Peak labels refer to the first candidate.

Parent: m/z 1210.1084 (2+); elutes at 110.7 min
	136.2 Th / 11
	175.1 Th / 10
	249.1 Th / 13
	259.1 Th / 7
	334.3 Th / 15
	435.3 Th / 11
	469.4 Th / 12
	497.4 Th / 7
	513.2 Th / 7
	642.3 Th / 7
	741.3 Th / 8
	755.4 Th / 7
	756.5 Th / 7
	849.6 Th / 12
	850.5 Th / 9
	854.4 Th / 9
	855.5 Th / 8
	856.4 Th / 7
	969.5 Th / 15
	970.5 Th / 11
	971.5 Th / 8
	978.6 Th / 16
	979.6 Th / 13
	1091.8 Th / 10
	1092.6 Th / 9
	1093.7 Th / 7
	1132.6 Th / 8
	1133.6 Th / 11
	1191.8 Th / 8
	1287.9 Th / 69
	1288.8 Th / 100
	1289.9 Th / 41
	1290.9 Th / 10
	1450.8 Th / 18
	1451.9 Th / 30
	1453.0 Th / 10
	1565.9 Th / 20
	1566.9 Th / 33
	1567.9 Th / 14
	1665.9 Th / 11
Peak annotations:
175.1 → y1
435.3 → y3
849.6 → y7
978.6 → y8
1091.8 → y9
1287.9 → y11
1450.8 → y12
1565.9 → y13
334.3 → b3
497.4 → b4
755.4 → b6
854.4 → b7
969.5 → b8
1132.6 → b9
259.1 → b2-H2O
249.1 → a2
469.4 → a4
136.2 → immonium Y
970.5 → b8 M+1
1092.6 → y9 M+1
Candidates, best first:
1. LYGYEEVDYPVLETEALFIR [high]
Chemical formula: C114H167N23O35 | Backbone bonds with an ion: 11 of 19 | Observed mass: 2418.202 Da | Residues the ladder does not order: L1-G3, P10-V11, T14-L17, F18-I19

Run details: Source organism: Arabidopsis thaliana. Anti-GFP or anti-MYC trap immunoprecipitation from 10-day-old seedlings in modified RIPA buffer; single SDS-PAGE gel slice, in-gel trypsin/LysC digestion; nanoLC C18 100-min gradient on Orbitrap Fusion, HCD MS/MS in ion trap. Conditions of this sample: material: seedlings; time: 10 days old. The proteins underwent trypsin digestion. The data come from Orbitrap Fusion. Low-resolution MS/MS; allow 0.5 m/z on fragment masses.